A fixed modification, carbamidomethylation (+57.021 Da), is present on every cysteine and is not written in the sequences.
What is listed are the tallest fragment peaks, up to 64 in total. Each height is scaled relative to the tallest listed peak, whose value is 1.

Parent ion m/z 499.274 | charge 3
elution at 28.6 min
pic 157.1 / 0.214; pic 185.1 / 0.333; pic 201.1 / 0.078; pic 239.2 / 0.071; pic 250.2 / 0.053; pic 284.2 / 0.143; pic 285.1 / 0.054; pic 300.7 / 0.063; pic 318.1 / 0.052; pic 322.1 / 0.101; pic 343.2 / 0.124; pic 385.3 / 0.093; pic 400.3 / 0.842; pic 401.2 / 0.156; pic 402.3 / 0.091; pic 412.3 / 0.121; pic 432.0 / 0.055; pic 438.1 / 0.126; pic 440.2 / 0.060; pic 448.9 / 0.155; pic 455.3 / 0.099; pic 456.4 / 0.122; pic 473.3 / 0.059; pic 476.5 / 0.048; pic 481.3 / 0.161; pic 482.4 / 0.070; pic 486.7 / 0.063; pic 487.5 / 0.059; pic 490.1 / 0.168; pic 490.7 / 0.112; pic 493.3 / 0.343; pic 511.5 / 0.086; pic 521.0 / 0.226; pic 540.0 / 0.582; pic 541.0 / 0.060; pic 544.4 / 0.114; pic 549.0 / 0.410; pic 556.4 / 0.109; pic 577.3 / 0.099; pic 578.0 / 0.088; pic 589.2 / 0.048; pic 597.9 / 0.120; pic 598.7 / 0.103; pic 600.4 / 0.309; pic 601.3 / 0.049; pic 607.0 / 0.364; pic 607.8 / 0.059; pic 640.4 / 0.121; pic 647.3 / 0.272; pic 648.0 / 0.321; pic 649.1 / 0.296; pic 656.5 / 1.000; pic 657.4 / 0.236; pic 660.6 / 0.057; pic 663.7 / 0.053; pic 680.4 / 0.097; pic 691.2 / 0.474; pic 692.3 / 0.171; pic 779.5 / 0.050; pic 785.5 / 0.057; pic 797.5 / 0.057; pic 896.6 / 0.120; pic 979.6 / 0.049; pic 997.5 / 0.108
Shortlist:
* AIVTAMHTATVGARP, probability 0.99
Elemental formula: C64H110N20O19S | Monoisotopic mass: 1494.7977 Da | Backbone bonds with an ion: 10 of 14 | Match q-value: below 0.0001 | Source protein: Polysaccharide pyruvyl transferase domain-containing protein (L860_09280, A0A9X5LU03) | Observed mass: 1494.800 Da | Residues the ladder does not order: A1-I2, H7-A9, A13-R14
Matched peaks: [(343.2, "y(3) +ARP"), (400.3, "y(4) +G"), (250.2, "y(5)++ +V"), (600.4, "y(6) +T"), (300.7, "y(6)++"), (455.3, "y(9)++ +HTA"), (521.0, "y(10)++ +M"), (556.4, "y(11)++ +A"), (607.0, "y(12)++ +T"), (656.5, "y(13)++ +V"), (185.1, "b(2) +AI"), (284.2, "b(3) +V"), (385.3, "b(4) +T"), (456.4, "b(5) +A"), (896.6, "b(9)"), (448.9, "b(9)++"), (997.5, "b(10) +T"), (549.0, "b(11)++ +V"), (577.3, "b(12)++ +G"), (691.2, "b(14)++ +AR"), (481.3, "y(5)-H2O"), (597.9, "y(12)-H2O++"), (979.6, "b(10)-H2O"), (540.0, "b(11)-H2O++"), (157.1, "a(2)"), (493.3, "precursor-H2O+++"), (401.2, "y(4) 13C"), (482.4, "y(5)-H2O 13C"), (601.3, "y(6) 13C")]

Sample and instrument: Sample from Cutibacterium granulosum DSM 20700. Proteolysis: trypsin. MS/MS on Orbitrap Fusion Lumos, fragmentation by CID. Fragment masses are of low resolution, good to about 0.5 m/z.